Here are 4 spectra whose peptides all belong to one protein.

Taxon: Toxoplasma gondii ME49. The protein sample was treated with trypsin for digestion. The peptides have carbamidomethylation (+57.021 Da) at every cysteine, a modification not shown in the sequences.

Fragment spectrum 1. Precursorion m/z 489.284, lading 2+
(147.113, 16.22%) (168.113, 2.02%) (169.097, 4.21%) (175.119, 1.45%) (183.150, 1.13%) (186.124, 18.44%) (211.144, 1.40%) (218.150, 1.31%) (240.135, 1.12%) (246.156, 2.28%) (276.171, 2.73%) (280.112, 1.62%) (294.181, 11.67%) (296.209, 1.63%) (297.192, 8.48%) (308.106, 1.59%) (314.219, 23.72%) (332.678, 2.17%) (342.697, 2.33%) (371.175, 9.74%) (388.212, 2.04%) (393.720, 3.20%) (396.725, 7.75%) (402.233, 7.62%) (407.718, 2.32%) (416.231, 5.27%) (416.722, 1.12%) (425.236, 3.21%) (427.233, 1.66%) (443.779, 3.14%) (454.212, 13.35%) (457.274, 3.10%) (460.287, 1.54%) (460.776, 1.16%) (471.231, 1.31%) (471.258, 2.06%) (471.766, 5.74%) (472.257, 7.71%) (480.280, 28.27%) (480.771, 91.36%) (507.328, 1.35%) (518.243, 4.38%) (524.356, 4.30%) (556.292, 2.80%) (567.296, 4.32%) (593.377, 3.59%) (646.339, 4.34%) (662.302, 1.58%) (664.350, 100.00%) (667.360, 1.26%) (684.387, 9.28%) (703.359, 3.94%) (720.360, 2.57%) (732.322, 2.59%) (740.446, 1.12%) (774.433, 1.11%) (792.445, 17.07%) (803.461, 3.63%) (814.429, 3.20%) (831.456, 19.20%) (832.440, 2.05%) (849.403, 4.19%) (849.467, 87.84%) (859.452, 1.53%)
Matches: {"KGKPLCFK": "firm, 99%"}
Peak annotations: 664.350 y5, 480.771 prec-NH3++, 849.467 y7, 480.280 prec-H2O++, 314.219 b3, 831.456 b7, 186.124 b2, 792.445 y6, 147.113 y1, 454.212 y3, 294.181 y2, 371.175 int PLC, 684.387 b6, 297.192 b3-NH3, 396.725 y6++, 416.231 b7++, 518.243 int PLCF, 567.296 y4, 524.356 b5, 169.097 b2-NH3, 803.461 a7, 425.236 y7++, 814.429 b7-NH3, 276.171 y2-H2O, 342.697 b6++, 407.718 b7-NH3++, 332.678 y5++, 832.440 y7-NH3, 388.212 y6-NH3++, 168.113 b2-H2O, 296.209 b3-H2O, 280.112 int CF-CO, 308.106 int CF, 211.144 int PL, 507.328 b5-NH3, 667.360 b6-NH3, 183.150 int PL-CO, 416.722 y7-NH3++

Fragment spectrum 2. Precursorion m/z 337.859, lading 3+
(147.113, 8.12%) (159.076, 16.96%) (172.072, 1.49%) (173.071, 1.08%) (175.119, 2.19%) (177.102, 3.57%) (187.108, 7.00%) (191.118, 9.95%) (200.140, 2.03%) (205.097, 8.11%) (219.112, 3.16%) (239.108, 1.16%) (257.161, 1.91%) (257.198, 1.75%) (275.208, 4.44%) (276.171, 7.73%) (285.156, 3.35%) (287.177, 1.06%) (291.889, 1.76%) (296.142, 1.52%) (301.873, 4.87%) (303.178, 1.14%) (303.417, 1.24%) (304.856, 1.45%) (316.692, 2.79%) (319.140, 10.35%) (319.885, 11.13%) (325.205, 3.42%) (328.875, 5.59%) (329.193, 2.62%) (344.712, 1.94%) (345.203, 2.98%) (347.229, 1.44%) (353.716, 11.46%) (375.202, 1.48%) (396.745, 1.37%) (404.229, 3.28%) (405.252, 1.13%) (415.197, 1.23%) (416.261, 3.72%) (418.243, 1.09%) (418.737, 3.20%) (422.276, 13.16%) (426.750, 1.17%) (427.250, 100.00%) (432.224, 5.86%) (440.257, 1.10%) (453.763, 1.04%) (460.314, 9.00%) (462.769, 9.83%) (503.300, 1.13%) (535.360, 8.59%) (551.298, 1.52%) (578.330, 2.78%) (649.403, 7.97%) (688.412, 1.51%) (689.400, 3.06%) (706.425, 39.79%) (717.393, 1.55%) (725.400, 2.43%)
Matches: {"SAFGNIFKK": "firm, 99%"}
Peak annotations: 427.250 y7++, 706.425 y6, 159.076 b2, 422.276 y3, 353.716 y6++, 319.140 int FGN, 191.118 int AF-CO, 462.769 y8++, 535.360 y4, 147.113 y1, 205.097 int FG, 649.403 y5, 276.171 int FK, 432.224 int FGNI, 275.208 y2, 177.102 int FG-CO, 325.205 y5++, 285.156 int GNI, 418.737 y7-NH3++, 219.112 int AF, 689.400 y6-NH3, 345.203 y6-NH3++, 316.692 y5-NH3++, 257.198 y2-H2O, 172.072 int GN, 375.202 int NIF, 405.252 y3-NH3, 503.300 int NIFK

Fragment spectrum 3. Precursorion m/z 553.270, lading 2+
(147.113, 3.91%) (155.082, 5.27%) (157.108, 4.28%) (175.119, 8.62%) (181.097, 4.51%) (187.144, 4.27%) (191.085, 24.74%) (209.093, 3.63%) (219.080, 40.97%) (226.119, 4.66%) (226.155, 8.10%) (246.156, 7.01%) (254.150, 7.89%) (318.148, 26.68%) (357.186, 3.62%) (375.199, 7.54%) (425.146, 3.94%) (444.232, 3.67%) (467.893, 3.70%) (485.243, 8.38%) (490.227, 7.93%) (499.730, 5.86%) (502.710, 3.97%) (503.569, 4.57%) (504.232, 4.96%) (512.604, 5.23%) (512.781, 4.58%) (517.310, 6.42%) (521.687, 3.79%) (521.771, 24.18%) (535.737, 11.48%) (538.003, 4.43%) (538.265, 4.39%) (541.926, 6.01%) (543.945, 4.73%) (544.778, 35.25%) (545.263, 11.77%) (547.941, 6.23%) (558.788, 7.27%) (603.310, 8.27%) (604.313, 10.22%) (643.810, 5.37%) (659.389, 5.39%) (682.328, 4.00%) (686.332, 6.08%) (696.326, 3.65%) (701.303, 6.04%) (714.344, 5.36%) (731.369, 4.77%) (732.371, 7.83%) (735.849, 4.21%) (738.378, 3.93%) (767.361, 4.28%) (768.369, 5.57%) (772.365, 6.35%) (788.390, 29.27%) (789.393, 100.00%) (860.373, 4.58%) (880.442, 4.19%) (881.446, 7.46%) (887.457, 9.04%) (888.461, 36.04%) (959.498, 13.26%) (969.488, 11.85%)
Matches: {"M[Oxidation]AVGQLDEAR": "firm, 99%"}
Peak annotations: 219.080 b2, 788.390 y7, 318.148 b3, 191.085 a2, 887.457 y8, 175.119 y1, 603.310 y5, 490.227 y4, 254.150 b3-CH4SO, 375.199 y3, 246.156 y2, 714.344 y6-NH3, 155.082 b2-CH4SO, 731.369 y6, 157.108 y1-H2O, 444.232 y8++, 357.186 y3-H2O

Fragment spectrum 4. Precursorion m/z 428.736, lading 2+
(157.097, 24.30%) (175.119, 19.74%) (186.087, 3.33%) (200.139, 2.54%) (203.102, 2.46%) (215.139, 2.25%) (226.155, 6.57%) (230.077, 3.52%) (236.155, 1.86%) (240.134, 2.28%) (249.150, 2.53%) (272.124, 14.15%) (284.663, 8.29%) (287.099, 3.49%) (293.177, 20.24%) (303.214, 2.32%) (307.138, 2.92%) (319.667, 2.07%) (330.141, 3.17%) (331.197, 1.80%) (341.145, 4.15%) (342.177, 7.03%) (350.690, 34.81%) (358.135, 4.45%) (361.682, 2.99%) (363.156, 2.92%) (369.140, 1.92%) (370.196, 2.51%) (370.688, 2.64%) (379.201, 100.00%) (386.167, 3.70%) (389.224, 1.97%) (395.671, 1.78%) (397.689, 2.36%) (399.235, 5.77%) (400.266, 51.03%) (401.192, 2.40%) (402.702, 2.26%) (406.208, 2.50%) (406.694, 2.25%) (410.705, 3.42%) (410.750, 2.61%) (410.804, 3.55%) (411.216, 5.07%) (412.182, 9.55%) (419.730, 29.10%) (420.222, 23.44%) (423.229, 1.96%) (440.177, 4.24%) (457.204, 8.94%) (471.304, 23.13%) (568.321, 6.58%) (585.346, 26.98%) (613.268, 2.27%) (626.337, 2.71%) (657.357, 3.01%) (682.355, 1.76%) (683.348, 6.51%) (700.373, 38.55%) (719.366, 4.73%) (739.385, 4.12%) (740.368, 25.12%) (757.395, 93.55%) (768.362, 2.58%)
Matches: {"VGDNAPKR": "firm, 99%"}
Peak annotations: 379.201 y7++, 757.395 y7, 400.266 y3, 700.373 y6, 350.690 y6++, 419.730 prec-H2O++, 585.346 y5, 740.368 y7-NH3, 157.097 b2, 420.222 prec-NH3++, 471.304 y4, 293.177 y5++, 175.119 y1, 272.124 b3, 457.204 b5, 284.663 y5-NH3++, 342.177 y6-NH3++, 568.321 y5-NH3, 226.155 int PK, 683.348 y6-NH3, 358.135 int GDNA, 440.177 b5-NH3, 739.385 y7-H2O, 386.167 b4, 230.077 int DN, 287.099 int GDN, 186.087 int NA, 370.688 y7-NH3++, 370.196 y7-H2O++, 303.214 y2, 369.140 b4-NH3, 236.155 y4++, 682.355 b7

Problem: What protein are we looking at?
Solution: peptidylprolyl isomerase (TGME49_283850, S8F548).

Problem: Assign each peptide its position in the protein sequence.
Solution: MAVGQLDEAR (262-271), SAFGNIFKK (307-315), VGDNAPKR (340-347), KGKPLCFK (377-384).

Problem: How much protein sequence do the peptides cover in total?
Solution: 35 of the 503 residues, or 7%.